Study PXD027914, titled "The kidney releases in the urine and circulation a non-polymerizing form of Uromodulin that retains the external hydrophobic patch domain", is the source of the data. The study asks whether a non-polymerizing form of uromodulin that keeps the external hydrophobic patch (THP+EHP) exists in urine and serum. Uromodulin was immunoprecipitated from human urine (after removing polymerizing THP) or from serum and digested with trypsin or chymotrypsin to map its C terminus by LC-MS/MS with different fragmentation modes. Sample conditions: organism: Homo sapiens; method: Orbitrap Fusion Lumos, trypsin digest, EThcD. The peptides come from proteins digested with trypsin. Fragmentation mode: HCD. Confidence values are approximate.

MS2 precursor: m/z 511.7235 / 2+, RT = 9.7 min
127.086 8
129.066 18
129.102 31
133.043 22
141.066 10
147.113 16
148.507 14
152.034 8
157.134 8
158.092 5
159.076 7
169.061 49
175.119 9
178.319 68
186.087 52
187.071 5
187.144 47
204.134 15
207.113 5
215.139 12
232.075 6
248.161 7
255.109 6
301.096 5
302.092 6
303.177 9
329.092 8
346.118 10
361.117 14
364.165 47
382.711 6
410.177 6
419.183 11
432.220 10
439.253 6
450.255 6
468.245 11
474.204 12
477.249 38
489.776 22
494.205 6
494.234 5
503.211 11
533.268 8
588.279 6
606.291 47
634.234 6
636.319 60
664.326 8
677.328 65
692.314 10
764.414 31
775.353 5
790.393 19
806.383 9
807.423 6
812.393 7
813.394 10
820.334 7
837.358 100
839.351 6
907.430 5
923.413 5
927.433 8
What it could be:
1. GQC(cam)AELC(cam)GK (firm, 99%)
PTMs: carbamidomethylation on C3 and carbamidomethylation on C7
Molecular formula: C39H67N13O15S2
Calculated mass: 1021.4321 Da
Precursor error: +0.3 ppm
Bond coverage: 7 of 8
Identified fragments:
127.086 8 ?
129.066 18 ?
129.102 31 y1-H2O
133.043 22 Imm-C(cam)
141.066 10 ?
147.113 16 y1
148.507 14 ?
152.034 8 ?
157.134 8 ?
158.092 5 a2
159.076 7 ?
169.061 49 b2-NH3
175.119 9 ?
178.319 68 ?
186.087 52 b2
187.071 5 ?
187.144 47 ?
204.134 15 y2
207.113 5 ?
215.139 12 ?
232.075 6 int. C(cam)A
248.161 7 ?
255.109 6 ?
301.096 5 ?
302.092 6 ?
303.177 9 ?
329.092 8 b3-NH3
346.118 10 b3
361.117 14 int. C(cam)AE
364.165 47 y3
382.711 6 ?
410.177 6 y7-H2O²⁺
419.183 11 y7²⁺
432.220 10 ?
439.253 6 ?
450.255 6 ?
468.245 11 ?
474.204 12 y8-H2O²⁺
477.249 38 y4
489.776 22 ?
494.205 6 ?
494.234 5 ?
503.211 11 prec-NH3²⁺
533.268 8 ?
588.279 6 y5-H2O
606.291 47 y5
634.234 6 ?
636.319 60 ?
664.326 8 ?
677.328 65 y6
692.314 10 ?
764.414 31 ?
775.353 5 ?
790.393 19 ?
806.383 9 ?
807.423 6 ?
812.393 7 ?
813.394 10 ?
820.334 7 y7-NH3
837.358 100 y7
839.351 6 ?
907.430 5 ?
923.413 5 ?
927.433 8 ?